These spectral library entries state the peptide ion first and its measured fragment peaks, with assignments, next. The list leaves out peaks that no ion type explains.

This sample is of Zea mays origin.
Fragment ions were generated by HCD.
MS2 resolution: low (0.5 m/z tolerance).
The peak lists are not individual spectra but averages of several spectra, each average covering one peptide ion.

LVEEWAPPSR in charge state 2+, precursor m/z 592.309
185.1 62 a2
342.1 14 b3
359.1 11 y3
438.2 8 y4-H2O
439.2 20 y4-NH3
456.2 100 y4
457.2 27 y4+i
486.2 4 y8²⁺
510.3 6 y5-NH3
527.3 52 y5
528.3 16 y5+i
657.2 4 b5
713.3 48 y6
714.3 21 y6+i
842.3 26 y7
843.3 12 y7+i
953.3 7 y8-H2O
971.4 53 y8
972.4 30 y8+i
1070.5 5 y9
Confidence in the match: confident

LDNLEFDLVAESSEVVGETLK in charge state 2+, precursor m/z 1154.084
343.2 51 b3
361.2 20 y3
428.4 23 a4
456.3 23 b4
472.3 21 y4-H2O
547.4 57 y5
548.4 22 y5+i
557.3 16 a5
585.3 19 b5
646.5 38 y6
647.5 17 y6+i
715.5 16 b6-NH3
745.5 24 y7
847.4 17 b7
874.6 20 y8
960.5 15 b8
961.6 24 y9
1048.6 60 y10
1049.5 22 y10+i
1177.6 41 y11
1178.7 18 y11+i
1248.7 100 y12
1249.7 69 y12+i
1347.8 47 y13
1348.8 33 y13+i
1460.9 15 y14
1576.0 21 y15
1576.9 18 y15+i
1723.0 15 y16
1724.1 17 y16+i
Confidence in the match: confident

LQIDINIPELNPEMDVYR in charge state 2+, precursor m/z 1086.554
175.2 3 y1
225.2 3 b2-NH3
242.2 16 b2
355.3 4 b3
437.3 8 y3
438.3 2 y3+i
452.3 3 b4-H2O
470.4 10 b4
552.4 3 y4
555.4 2 a5
566.4 2 b5-NH3
583.4 3 b5
679.4 2 b6-H2O
680.5 7 b6-NH3
681.6 3 b6-NH3+i
683.4 3 y5
697.5 7 b6
793.6 2 b7-NH3
810.6 6 b7
811.6 2 b7+i
909.5 13 y7
910.5 2 y7+i
1006.6 2 y8-NH3
1023.6 7 y8
1136.6 6 y9
1137.7 2 y9+i
1265.7 2 y10
1345.7 3 y11-NH3
1362.8 100 y11
1363.7 37 y11+i
1475.8 8 y12
1476.8 3 y12+i
1589.9 14 y13
1590.9 6 y13+i
1703.0 3 y14
Confidence in the match: confident